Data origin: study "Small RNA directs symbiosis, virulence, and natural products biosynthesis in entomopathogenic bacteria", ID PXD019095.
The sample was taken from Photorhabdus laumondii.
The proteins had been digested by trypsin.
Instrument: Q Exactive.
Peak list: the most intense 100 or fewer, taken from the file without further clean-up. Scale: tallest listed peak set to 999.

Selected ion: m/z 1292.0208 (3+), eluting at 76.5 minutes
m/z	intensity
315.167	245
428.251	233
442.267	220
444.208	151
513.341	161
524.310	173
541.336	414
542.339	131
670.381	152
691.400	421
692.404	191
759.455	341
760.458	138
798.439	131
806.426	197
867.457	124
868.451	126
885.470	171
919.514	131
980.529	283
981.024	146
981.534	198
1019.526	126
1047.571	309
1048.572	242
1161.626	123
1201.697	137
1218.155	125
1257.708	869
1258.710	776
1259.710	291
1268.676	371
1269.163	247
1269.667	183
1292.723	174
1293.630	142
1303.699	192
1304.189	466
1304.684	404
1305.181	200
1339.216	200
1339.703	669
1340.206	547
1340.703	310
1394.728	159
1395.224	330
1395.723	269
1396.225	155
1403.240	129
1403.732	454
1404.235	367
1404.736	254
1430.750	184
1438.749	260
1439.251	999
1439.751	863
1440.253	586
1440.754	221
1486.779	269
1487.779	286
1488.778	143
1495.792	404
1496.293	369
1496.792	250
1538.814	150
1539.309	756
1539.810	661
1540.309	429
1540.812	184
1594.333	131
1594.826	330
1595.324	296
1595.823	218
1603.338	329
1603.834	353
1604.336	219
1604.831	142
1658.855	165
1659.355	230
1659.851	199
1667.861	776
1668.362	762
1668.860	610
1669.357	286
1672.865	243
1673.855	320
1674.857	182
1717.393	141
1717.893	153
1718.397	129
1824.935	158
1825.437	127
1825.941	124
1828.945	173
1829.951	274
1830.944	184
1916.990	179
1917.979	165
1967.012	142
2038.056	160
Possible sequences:
1. LITNVEQSLAQAATNGLIAHGVWGGDPIGALDTGATLTK (0.99)
Chemical formula: C170H277N47O56; Backbone bonds with an ion: 17 of 38; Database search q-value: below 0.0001; Protein: DUF3383 family protein (GPY51_13675, A0A6L9JKJ2); Position in protein: 406-444; Neutral mass: 3873.041 Da; Stretches of unproven order: L1-N4, A13-H20, G21-V22, G24-D26, P27-I28, G29-A30, T33-K39
Interpreted peaks: 315.167 = internal TNV; 428.251 = internal ITNV; 442.267 = b4; 444.208 = internal TNVE; 513.341 = a5; 524.310 = b5-NH3; 541.336 = b5; 542.339 = b5 M+1; 670.381 = b6; 691.400 = y7; 692.404 = y7 M+1; 798.439 = b7; 806.426 = y8; 867.457 = b8-H2O; 868.451 = b8-NH3; 885.470 = b8; 919.514 = y9; 980.529 = b9-H2O; 981.534 = b9-H2O M+1; 1047.571 = y11; 1048.572 = y11 M+1; 1257.708 = y13; 1258.710 = y13 M+1; 1259.710 = y13 M+2; 1268.676 = b12; 1269.667 = b12 M+1; 1303.699 = y27²⁺; 1304.189 = y27²⁺ M+1; 1304.684 = y27²⁺ M+2; 1305.181 = y27²⁺ M+3; 1339.216 = y28²⁺; 1394.728 = y29-NH3²⁺; 1395.224 = y29-NH3²⁺ M+1; 1395.723 = y29-NH3²⁺ M+2; 1396.225 = y29-NH3²⁺ M+3; 1403.240 = y29²⁺; 1438.749 = y30²⁺; 1486.779 = y16; 1487.779 = y16 M+1; 1488.778 = y16 M+2; 1538.814 = y32²⁺; 1594.333 = y33-NH3²⁺; 1594.826 = b16-NH3; 1595.823 = b16-NH3 M+1; 1658.855 = y34-NH3²⁺; 1659.355 = y34-NH3²⁺ M+1; 1659.851 = y34-NH3²⁺ M+2; 1672.865 = y17; 1673.855 = y17 M+1; 1674.857 = y17 M+2; 1828.945 = y19; 1829.951 = y19 M+1; 1830.944 = y19 M+2